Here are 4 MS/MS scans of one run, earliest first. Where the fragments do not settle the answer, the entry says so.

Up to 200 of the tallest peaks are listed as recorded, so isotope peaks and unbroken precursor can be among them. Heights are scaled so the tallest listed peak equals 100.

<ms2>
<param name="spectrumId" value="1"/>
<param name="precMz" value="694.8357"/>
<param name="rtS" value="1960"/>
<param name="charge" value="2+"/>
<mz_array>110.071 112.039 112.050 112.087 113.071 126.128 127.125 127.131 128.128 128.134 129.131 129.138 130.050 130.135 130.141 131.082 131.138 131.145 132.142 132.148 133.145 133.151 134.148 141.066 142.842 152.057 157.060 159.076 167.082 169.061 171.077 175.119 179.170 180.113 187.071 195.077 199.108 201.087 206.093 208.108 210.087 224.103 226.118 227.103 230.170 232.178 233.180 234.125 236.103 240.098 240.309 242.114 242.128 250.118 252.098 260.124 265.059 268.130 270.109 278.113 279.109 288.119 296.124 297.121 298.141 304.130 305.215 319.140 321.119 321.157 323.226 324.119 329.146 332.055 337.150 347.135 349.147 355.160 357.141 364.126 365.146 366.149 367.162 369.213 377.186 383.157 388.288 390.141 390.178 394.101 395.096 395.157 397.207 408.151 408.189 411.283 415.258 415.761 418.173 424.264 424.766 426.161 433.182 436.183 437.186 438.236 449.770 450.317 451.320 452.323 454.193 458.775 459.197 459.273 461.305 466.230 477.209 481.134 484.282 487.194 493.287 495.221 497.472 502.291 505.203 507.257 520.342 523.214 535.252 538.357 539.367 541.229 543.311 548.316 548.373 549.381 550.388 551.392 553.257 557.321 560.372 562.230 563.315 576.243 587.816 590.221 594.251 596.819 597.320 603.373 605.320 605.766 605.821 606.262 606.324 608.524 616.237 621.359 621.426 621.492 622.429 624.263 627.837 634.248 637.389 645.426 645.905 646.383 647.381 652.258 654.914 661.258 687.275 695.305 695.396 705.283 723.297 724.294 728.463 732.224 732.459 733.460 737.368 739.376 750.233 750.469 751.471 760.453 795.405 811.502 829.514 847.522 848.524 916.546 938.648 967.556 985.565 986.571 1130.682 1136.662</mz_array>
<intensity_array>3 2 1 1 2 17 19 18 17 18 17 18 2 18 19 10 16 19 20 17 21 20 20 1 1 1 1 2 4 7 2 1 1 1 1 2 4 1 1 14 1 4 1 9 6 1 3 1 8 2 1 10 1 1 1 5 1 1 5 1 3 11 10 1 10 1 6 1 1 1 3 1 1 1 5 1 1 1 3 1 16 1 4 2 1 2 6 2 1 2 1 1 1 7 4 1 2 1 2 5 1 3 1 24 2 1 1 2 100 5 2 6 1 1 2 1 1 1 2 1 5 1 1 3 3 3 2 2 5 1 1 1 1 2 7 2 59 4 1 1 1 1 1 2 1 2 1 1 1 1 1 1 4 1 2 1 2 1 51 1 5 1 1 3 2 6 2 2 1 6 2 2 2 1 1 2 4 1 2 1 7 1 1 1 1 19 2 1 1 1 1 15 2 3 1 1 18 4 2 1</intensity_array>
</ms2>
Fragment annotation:
  126.13 reporter ion
  127.13 reporter ion
  127.13 reporter ion
  128.13 reporter ion
  128.13 reporter ion
  129.13 reporter ion
  129.14 reporter ion
  130.14 reporter ion
  130.14 reporter ion
  131.14 reporter ion
  131.15 reporter ion
  132.14 reporter ion
  132.15 reporter ion
  133.15 reporter ion
  133.15 reporter ion
  134.15 reporter ion
  159.08 a2
  169.06 b2-H2O
  187.07 b2
  199.11 internal PE-CO
  201.09 internal EA
  227.10 internal PE
  260.12 a3
  265.06 internal S(ph)P
  270.11 b3-H2O
  288.12 b3
  298.14 internal PEA
  305.22 intact tag
  357.14 b4-H2O
  394.10 internal S(ph)PE
  397.21 internal PEAV
  415.26 y5-H2O++
  415.76 y5-H2O++ isotope
  424.26 y5++
  424.77 y5++ isotope
  451.32 y1
  452.32 y1 isotope
  458.78 y6-H3PO4++
  459.27 y6-H3PO4++ isotope
  481.13 internal SS(ph)PE
  502.29 y7-H3PO4++
  541.23 b6-H3PO4
  550.39 y2
  551.39 y2 isotope
  621.43 y3
  622.43 y3 isotope
  732.46 y4-H2O
  733.46 y4-H2O isotope
  750.23 b7-H2O
  750.47 y4
  751.47 y4 isotope
  829.51 y5-H2O
  847.52 y5
  848.52 y5 isotope
  916.55 y6-H3PO4
Interpretation: (ac)-SGTSS(ph)PEAVK(tmtpro) (fairly confident)

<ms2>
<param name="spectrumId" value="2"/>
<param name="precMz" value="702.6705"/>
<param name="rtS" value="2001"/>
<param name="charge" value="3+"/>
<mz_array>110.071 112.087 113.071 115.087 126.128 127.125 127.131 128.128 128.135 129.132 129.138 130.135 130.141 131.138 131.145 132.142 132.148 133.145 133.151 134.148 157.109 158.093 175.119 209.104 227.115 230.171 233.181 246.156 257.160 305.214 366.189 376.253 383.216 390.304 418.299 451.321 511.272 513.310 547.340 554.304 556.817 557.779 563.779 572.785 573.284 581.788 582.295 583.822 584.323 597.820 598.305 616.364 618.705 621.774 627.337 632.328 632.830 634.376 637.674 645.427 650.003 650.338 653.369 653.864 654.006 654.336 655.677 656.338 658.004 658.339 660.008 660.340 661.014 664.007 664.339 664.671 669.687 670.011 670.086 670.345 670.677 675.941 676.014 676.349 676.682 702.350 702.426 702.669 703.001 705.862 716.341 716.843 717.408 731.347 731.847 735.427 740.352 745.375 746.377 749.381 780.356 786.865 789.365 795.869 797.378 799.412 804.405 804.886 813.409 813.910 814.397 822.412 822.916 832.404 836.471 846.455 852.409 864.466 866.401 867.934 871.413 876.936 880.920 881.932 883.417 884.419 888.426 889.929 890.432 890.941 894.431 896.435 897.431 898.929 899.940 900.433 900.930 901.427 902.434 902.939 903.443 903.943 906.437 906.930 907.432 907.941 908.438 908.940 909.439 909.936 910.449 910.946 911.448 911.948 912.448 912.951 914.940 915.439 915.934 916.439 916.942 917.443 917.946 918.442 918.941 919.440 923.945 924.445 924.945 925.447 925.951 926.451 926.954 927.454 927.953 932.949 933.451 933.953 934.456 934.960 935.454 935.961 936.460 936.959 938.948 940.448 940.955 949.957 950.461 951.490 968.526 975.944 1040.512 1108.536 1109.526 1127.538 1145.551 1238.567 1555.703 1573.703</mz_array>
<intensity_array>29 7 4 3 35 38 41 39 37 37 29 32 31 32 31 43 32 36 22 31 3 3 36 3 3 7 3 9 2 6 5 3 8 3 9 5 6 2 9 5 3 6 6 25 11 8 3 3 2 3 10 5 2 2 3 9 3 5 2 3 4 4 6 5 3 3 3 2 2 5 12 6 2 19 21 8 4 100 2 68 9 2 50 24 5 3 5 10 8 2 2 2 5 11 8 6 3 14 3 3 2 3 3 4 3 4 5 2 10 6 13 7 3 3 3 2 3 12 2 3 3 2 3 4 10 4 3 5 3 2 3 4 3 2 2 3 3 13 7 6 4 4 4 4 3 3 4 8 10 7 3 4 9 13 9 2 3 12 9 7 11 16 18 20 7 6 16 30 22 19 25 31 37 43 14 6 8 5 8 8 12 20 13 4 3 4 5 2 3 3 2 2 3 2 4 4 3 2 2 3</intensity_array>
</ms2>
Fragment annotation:
  110.07 H immonium
  112.09 R-NH3 immonium
  126.13 reporter ion
  127.13 reporter ion
  127.13 reporter ion
  128.13 reporter ion
  128.14 reporter ion
  129.13 reporter ion
  129.14 reporter ion
  130.14 reporter ion
  130.14 reporter ion
  131.14 reporter ion
  131.15 reporter ion
  132.14 reporter ion
  132.15 reporter ion
  133.15 reporter ion
  133.15 reporter ion
  134.15 reporter ion
  157.11 y1-H2O
  158.09 y1-NH3
  175.12 y1
  209.10 internal HA
  246.16 y2
  305.21 intact tag
  366.19 y3-NH3
  383.22 y3
  390.30 a1
  418.30 b1
  511.27 y4
  547.34 b2
  554.30 b7++
  572.79 y10-H3PO4++
  573.28 y10-H3PO4++ isotope
  597.82 b8++
  598.31 y5
  616.36 b3-H2O
  621.77 y10++
  632.33 b9-H3PO4++
  632.83 b9-H3PO4++ isotope
  634.38 b3
  670.01 precursor-H3PO4+++
  670.35 precursor-H3PO4+++ isotope
  670.68 precursor-H3PO4+++ 2nd isotope
  702.67 precursor+++
  703.00 precursor+++ isotope
  705.86 b10-H3PO4++
  717.41 b4-H2O
  731.35 y13-H3PO4++
  731.85 y13-H3PO4++ isotope
  735.43 b4
  745.38 y6
  746.38 y6 isotope
  749.38 b11-H3PO4++
  789.37 b11-H2O++
  795.87 y14-H3PO4++
  813.41 b12-H3PO4++
  813.91 b12-H3PO4++ isotope
  814.40 y7-H3PO4
  836.47 a5
  846.46 b5-H2O
  864.47 b5
  881.93 b13-H3PO4++
  901.43 y8-H3PO4
  902.43 y8-H3PO4 isotope
  903.44 y8-H3PO4 2nd isotope
  951.49 b6
Interpretation: (tmtpro)-LESTESRSS(ph)FSQHAR (fairly confident); (tmtpro)-LESTESRS(ph)SFSQHAR (doubtful)

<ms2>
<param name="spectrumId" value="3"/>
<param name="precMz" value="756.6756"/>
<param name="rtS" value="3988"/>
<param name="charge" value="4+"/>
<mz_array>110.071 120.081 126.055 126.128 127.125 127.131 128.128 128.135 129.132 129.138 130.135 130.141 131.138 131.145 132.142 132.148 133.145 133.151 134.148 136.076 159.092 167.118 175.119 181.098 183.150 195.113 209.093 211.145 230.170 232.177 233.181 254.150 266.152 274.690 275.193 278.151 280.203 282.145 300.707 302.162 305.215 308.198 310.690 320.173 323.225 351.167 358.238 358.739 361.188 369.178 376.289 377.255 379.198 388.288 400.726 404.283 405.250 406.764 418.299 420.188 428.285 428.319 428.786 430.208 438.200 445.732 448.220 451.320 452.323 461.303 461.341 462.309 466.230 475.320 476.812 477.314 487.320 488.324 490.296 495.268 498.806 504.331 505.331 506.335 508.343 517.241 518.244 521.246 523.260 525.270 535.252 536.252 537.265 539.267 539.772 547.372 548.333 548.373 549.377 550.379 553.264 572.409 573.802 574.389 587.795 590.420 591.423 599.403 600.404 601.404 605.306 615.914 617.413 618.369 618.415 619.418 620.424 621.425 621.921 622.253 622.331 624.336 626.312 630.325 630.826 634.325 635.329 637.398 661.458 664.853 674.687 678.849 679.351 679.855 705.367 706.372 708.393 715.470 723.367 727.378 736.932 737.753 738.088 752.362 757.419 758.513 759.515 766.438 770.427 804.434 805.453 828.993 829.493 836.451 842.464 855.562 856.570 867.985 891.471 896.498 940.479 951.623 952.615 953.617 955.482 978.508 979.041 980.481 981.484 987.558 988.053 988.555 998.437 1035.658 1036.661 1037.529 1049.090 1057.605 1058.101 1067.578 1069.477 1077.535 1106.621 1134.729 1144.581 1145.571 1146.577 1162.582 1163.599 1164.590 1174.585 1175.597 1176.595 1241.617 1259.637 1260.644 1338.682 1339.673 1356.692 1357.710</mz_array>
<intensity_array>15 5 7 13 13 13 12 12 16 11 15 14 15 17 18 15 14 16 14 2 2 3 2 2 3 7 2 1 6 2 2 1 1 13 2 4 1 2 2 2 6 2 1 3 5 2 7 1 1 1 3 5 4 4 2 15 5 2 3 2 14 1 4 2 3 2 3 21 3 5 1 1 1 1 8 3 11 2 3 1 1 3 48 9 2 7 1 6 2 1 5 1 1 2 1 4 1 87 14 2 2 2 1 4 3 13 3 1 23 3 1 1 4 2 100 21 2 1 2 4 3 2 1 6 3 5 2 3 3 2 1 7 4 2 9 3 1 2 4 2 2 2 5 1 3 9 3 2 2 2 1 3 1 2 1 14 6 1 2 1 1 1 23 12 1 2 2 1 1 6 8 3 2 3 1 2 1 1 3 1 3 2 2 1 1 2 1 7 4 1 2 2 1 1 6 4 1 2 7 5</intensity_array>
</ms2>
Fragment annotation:
  110.07 H immonium
  126.13 reporter ion
  127.13 reporter ion
  127.13 reporter ion
  128.13 reporter ion
  128.14 reporter ion
  129.13 reporter ion
  129.14 reporter ion
  130.14 reporter ion
  130.14 reporter ion
  131.14 reporter ion
  131.15 reporter ion
  132.14 reporter ion
  132.15 reporter ion
  133.15 reporter ion
  133.15 reporter ion
  134.15 reporter ion
  167.12 internal PP-CO
  183.15 internal IP-CO
  195.11 internal PP
  211.15 internal IP
  274.69 y2++
  275.19 y2++ isotope
  282.15 internal PPS
  305.22 intact tag
  308.20 internal IPP
  369.18 internal PPSS
  376.29 a1
  379.20 internal PPPS
  404.28 b1
  405.25 internal IPPP
  428.29 y5++
  428.79 y5++ isotope
  451.32 y1
  452.32 y1 isotope
  466.23 internal PPPSS
  476.81 y6++
  477.31 y6++ isotope
  487.32 b2-H2O
  488.32 b2-H2O isotope
  495.27 y10+++
  505.33 b2
  506.34 b2 isotope
  548.37 y2
  549.38 y2 isotope
  550.38 y2 2nd isotope
  553.26 internal PPPSSS
  590.42 a3
  591.42 a3 isotope
  600.40 b3-H2O
  601.40 b3-H2O isotope
  618.42 b3
  619.42 b3 isotope
  620.42 b3 2nd isotope
  621.43 b3 3rd isotope
  661.46 y3
  715.47 b4
  736.93 y11-H3PO4++
  758.51 y4
  759.52 y4 isotope
  828.99 y13-H3PO4++
  829.49 y13-H3PO4++ isotope
  842.46 y12++
  855.56 y5
  856.57 y5 isotope
  896.50 b15++
  952.62 y6
  953.62 y6 isotope
  987.56 b17-H3PO4++
  988.05 b17-H3PO4++ isotope
  988.56 b17-H3PO4++ 2nd isotope
  1035.66 y7-H3PO4
  1036.66 y7-H3PO4 isotope
  1057.61 y18-H3PO4++
  1058.10 y18-H3PO4++ isotope
  1134.73 y8-H3PO4
Interpretation: (tmtpro)-VTIPPPSSSVAISNHVT(ph)PPPIPK(tmtpro) (tentative); (tmtpro)-VTIPPPSSSVAIS(ph)NHVTPPPIPK(tmtpro) (doubtful); (tmtpro)-VTIPPPS(ph)SSVAISNHVTPPPIPK(tmtpro) (doubtful); (tmtpro)-VTIPPPSS(ph)SVAISNHVTPPPIPK(tmtpro) (doubtful)

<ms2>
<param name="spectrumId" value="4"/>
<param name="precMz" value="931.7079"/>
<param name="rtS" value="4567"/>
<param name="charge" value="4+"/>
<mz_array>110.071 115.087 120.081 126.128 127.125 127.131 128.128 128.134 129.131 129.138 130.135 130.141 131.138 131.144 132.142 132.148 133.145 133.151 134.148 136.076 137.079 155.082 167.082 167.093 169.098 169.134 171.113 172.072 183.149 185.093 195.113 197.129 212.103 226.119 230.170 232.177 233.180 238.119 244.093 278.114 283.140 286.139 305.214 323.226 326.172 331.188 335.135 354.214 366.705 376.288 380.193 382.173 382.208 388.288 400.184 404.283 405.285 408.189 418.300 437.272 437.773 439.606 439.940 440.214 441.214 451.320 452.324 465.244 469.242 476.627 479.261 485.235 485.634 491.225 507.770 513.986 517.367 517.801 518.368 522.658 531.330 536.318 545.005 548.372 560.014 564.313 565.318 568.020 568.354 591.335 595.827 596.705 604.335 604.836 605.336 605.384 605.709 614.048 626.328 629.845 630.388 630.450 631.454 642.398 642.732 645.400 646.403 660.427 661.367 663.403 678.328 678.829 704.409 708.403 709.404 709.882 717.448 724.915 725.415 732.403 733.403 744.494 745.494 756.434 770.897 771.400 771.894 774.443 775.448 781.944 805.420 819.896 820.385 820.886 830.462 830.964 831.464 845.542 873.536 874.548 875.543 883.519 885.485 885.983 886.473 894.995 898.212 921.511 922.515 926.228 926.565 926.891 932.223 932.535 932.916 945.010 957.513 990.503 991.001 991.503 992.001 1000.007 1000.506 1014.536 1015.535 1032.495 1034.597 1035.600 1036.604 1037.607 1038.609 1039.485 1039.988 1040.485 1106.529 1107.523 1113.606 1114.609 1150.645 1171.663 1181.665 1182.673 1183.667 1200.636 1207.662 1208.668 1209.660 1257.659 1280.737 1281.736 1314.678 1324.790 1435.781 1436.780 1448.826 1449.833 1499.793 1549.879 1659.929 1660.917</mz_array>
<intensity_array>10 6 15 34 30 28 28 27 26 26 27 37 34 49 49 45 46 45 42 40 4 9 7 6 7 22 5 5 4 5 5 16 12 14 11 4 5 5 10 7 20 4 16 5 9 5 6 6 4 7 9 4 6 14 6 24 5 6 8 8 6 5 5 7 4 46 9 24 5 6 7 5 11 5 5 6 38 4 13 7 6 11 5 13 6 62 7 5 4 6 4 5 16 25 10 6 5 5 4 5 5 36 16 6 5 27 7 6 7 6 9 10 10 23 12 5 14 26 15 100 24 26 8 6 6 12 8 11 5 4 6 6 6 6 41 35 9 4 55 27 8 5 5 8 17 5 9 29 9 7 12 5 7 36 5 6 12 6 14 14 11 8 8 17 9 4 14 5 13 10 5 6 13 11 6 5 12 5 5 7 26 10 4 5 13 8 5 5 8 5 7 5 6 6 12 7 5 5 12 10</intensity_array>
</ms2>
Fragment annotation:
  126.13 reporter ion
  127.13 reporter ion
  127.13 reporter ion
  128.13 reporter ion
  128.13 reporter ion
  129.13 reporter ion
  129.14 reporter ion
  130.14 reporter ion
  130.14 reporter ion
  131.14 reporter ion
  131.14 reporter ion
  132.14 reporter ion
  132.15 reporter ion
  133.15 reporter ion
  133.15 reporter ion
  134.15 reporter ion
  136.08 Y immonium
  137.08 Y immonium isotope
  244.09 internal ADG
  283.14 internal NPA
  286.14 internal GID
  305.21 intact tag
  326.17 internal DLP
  335.14 internal YNG
  376.29 a1
  400.18 internal NGID
  404.28 b1
  405.29 b1 isotope
  440.21 internal PVEN
  451.32 y1
  452.32 y1 isotope
  517.37 b2
  518.37 b2 isotope
  630.45 b3
  631.45 b3 isotope
  678.33 y9-H3PO4++
  678.83 y9-H3PO4++ isotope
  708.40 y3
  709.40 y3 isotope
  744.49 b4
  745.49 b4 isotope
  845.54 a5
  873.54 b5
  1036.60 b6
  1037.61 b6 isotope
  1038.61 b6 2nd isotope
  1039.49 y16-H3PO4++
  1039.99 y16-H3PO4++ isotope
  1040.49 y16-H3PO4++ 2nd isotope
  1150.65 b7
  1207.66 b8
  1208.67 b8 isotope
  1435.78 b10
  1436.78 b10 isotope
Interpretation: (tmtpro)-VLLNEYNGIDLPVENPADGTRS(ph)PS(ph)PC(cam)K(tmtpro) (leaning); (tmtpro)-VLLNEYNGIDLPVENPADGT(ph)RSPS(ph)PC(cam)K(tmtpro) (doubtful); (tmtpro)-VLLNEYNGIDLPVENPADGT(ph)RS(ph)PSPC(cam)K(tmtpro) (doubtful)

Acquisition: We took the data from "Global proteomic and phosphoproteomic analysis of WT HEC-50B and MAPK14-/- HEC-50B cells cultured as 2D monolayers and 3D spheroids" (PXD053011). Species: Homo sapiens. Sample details: strain: HEC-50B; material: cells; time: 12 days culture; extract: phosphopeptides (Fe-NTA enrichment); mixed conditions: wild type and MAPK14 knockout, 2D monolayer and 3D spheroid; fraction: 3. enzyme=trypsin. The instrument in this experiment was Orbitrap Exploris 480; ions were fragmented by HCD.